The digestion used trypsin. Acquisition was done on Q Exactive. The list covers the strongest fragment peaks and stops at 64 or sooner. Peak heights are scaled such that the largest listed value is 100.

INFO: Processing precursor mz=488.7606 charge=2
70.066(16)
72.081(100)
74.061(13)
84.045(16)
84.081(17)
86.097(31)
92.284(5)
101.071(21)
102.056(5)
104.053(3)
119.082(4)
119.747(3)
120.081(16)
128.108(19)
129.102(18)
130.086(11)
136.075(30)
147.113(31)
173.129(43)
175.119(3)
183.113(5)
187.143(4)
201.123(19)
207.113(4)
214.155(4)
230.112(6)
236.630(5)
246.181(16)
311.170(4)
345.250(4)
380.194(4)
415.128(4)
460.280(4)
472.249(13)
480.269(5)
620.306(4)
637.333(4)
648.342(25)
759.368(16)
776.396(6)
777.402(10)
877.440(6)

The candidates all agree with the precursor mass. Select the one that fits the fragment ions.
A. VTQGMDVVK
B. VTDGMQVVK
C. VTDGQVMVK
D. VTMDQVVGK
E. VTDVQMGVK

Option: A; peptide: VTQGMDVVK.

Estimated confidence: 99%
Assigned peaks:
| m/z | ion |
|---|---|
| 147.113 | y1 |
| 246.181 | y2 |
| 345.250 | y3 |
| 460.280 | y4 |
| 648.342 | y6 |
| 776.396 | y7 |
| 877.440 | y8 |
| 201.123 | b2 |
| 129.102 | y1-H2O |
| 130.086 | y1-NH3 |
| 759.368 | y7-NH3 |
| 183.113 | b2-H2O |
| 311.170 | b3-H2O |
| 173.129 | a2 |
| 230.112 | int(TQ) |
| 72.081 | immonium V |
| 74.061 | immonium T |
| 84.045 | immonium Q-NH3 |
| 84.081 | immonium K-NH3 |
| 101.071 | immonium Q |
| 104.053 | immonium M |